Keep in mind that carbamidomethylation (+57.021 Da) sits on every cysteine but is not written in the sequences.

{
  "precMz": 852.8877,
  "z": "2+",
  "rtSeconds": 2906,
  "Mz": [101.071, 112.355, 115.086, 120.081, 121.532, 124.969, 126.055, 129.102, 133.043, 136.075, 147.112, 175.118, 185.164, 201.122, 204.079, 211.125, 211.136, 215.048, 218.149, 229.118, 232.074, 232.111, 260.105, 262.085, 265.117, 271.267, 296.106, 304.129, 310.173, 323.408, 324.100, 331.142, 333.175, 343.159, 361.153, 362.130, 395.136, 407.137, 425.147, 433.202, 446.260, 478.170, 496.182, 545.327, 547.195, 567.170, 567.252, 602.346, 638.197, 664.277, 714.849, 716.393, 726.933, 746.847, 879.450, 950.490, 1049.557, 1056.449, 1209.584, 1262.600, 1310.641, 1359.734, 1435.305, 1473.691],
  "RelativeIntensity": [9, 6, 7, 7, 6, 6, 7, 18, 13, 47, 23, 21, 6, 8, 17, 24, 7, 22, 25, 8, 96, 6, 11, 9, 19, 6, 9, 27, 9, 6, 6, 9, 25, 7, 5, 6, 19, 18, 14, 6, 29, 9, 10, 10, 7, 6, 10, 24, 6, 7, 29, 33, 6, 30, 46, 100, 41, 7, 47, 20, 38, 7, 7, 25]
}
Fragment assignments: 147.11 -> y1 +K; 218.15 -> y2 +A; 333.18 -> y3 +D; 446.26 -> y4 +L; 545.33 -> y5 +V; 602.35 -> y6 +G; 716.39 -> y7 +N; 879.45 -> y8 +Y; 950.49 -> y9 +A; 1049.56 -> y10 +V; 1209.58 -> y11 +C; 1310.64 -> y12 +T; 1473.69 -> y13 +Y; 232.07 -> b2 +AC; 395.14 -> b3 +Y; 496.18 -> b4 +T; 129.10 -> y1-H2O; 201.12 -> y2-NH3; 478.17 -> b4-H2O; 638.20 -> b5-H2O; 204.08 -> a2; 229.12 -> int(LD); 232.11 -> int(CV-CO); 260.11 -> int(CV); 262.09 -> int(TC); 265.12 -> int(YT); 296.11 -> int(CY-CO); 324.10 -> int(CY); 331.14 -> int(CVA); 361.15 -> int(TCV); 407.14 -> int(CYT-H2O); 425.15 -> int(CYT); 133.04 -> imm C(cam); 136.08 -> imm Y
Sequence: ACYTCVAYNGVLDAK (0.99)
PTMs: only the fixed ones | Chemical formula: C73H113N19O24S2 | Share of listed intensity explained: 71% | Bonds covered: 13 of 14 | Protein: Hemicentin-1-like (LOC116308725, A0A6P8J4T8) | Precursor neutral mass: 1703.761 Da | Residues the ladder does not order: A1-C2

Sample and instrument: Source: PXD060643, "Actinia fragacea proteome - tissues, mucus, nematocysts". Taxonomy: Actinia fragacea. Sample conditions: material: nematocysts; extract: SDT buffer protein extract, trypsin digest. The protease here was trypsin. These spectra were measured on Q Exactive HF.